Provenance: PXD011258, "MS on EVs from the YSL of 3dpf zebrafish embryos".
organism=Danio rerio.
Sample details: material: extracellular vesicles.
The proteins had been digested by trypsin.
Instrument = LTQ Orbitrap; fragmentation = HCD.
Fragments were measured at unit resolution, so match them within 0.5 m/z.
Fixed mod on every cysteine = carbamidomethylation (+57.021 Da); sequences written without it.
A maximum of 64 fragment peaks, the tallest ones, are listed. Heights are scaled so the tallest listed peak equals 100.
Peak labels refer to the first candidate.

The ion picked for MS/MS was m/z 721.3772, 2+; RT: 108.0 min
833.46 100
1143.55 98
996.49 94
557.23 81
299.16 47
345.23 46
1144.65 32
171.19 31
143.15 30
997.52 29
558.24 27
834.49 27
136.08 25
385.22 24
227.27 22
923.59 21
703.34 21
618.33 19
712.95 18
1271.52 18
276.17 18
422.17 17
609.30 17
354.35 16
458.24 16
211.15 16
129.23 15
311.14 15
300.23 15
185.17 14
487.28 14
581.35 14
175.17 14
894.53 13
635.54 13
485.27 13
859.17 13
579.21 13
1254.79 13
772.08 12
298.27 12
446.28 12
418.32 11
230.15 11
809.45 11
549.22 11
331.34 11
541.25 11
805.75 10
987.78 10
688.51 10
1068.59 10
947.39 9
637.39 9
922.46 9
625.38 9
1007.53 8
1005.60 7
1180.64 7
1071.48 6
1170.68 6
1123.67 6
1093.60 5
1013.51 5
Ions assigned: 175.17 [y(1) +R]; 345.23 [y(3) +LG]; 557.23 [y(5) +PD]; 833.46 [y(7) +LY]; 996.49 [y(8) +Y]; 1143.55 [y(9) +F]; 1271.52 [y(10) +Q]; 171.19 [b(2) +GI]; 299.16 [b(3) +Q]; 446.28 [b(4) +F]; 609.30 [b(5) +Y]; 703.34 [y(6)-NH3]; 143.15 [a(2)]; 418.32 [a(4)]; 581.35 [a(5)]; 136.08 [immonium Y]; 558.24 [y(5) iso1]; 834.49 [y(7) iso1]; 997.52 [y(8) iso1]; 1144.65 [y(9) iso1]
Call: GIQFYLYPDLGR (0.99)
Modifications: none
Molecular formula: C69H100N16O18
Calculated mass: 1440.7402 Da
Error: -0.2 ppm
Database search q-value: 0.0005
Protein's organism: Danio rerio